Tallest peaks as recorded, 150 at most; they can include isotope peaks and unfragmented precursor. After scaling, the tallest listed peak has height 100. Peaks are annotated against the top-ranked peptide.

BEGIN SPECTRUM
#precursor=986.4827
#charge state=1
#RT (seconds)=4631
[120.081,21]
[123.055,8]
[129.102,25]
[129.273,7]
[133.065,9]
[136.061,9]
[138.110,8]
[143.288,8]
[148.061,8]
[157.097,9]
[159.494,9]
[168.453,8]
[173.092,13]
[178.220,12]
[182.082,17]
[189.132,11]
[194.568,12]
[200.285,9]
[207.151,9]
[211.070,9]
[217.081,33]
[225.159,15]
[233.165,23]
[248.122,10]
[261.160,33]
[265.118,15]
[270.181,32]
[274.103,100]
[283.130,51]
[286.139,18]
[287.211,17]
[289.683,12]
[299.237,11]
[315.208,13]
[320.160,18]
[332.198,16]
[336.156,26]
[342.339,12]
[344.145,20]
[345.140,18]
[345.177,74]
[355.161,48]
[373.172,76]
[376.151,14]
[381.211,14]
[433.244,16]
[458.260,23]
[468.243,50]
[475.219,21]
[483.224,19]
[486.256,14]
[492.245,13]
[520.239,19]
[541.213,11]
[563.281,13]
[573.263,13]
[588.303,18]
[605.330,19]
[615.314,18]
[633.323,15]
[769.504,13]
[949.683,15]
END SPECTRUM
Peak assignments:
b3 274.103
b4 373.172
a4 345.177
y2 283.130
b5-18 468.243
b4-18 355.161
b2 217.081
internal GVL 270.181
y3-18 336.156
a5 458.260
F immonium 120.081
a6 605.330
y4-18 483.224
b6-18 615.314
internal EGV 286.139
internal FAT 320.160
y1 182.082
internal LFAT 433.244
internal LFA 332.198
b6 633.323
y2-18 265.118
b5 486.256
Top hit: SEGVLFATY (0.99)
Molecular formula: C46H67N9O15 | Protein match: Protein strawberry notch homolog 2 (SBNO2, Q9Y2G9) | Location: 344-352 | Protein's organism: Homo sapiens | Observed mass: 985.475 Da | Order not fixed by the main ion series: S1-E2

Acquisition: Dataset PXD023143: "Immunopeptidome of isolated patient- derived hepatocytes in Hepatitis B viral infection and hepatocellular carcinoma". Species of origin: Homo sapiens. Sample conditions: extract: HLA-I bound peptides (immunoprecipitation). Digestion: none; peptides measured without protease treatment. Fragmentation was carried out by HCD, with Orbitrap Fusion Lumos as the instrument.